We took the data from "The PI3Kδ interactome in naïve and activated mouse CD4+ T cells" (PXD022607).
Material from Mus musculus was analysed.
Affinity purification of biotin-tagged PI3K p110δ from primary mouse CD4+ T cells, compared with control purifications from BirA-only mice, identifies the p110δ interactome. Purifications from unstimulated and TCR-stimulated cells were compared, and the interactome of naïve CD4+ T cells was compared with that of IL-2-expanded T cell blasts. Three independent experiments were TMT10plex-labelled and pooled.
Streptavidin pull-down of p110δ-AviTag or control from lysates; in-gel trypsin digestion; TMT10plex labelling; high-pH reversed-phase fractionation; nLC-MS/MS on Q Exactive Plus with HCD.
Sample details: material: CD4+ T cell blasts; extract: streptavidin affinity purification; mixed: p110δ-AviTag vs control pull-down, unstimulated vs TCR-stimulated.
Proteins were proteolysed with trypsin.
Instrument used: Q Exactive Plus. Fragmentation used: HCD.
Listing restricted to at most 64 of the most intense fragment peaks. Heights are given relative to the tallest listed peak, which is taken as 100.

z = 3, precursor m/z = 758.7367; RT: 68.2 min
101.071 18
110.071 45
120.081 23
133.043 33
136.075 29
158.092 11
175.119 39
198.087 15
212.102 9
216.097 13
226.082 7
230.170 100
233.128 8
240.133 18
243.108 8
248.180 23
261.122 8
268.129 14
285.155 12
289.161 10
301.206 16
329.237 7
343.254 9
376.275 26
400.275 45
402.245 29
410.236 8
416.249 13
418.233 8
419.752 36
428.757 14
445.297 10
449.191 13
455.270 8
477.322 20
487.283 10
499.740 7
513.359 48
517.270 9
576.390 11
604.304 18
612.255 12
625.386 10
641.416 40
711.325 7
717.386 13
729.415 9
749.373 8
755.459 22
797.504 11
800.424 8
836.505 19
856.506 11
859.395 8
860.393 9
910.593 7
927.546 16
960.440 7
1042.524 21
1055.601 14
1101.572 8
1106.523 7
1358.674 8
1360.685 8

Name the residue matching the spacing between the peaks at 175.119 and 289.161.
Between the peaks lies a gap of 114.042, matching asparagine (N), for which the residue mass is 114.043.

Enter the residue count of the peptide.
18 amino acid residues.

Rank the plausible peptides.
[+229.1629]-AVLQNTAQINQM[+15.9949]LSDLNR
Certainty: 99%

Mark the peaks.
101.071 = immonium Q; 158.092 = y1-NH3+; 175.119 = y1+; 230.170 = intact tag; 289.161 = y2+; 301.206 = b1+; 400.275 = b2+; 402.245 = y3+; 513.359 = b3+; 517.270 = y4+; 604.304 = y5+; 641.416 = b4+; 717.386 = y6+; 755.459 = b5+; 800.424 = y7-CH4SO+; 856.506 = b6+; 927.546 = b7+; 1042.524 = y9-CH4SO+; 1055.601 = b8+; 1106.523 = y9+

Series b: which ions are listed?
b1, b2, b3, b4, b5, b6, b7 and b8.

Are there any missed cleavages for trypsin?
Missed sites: 0.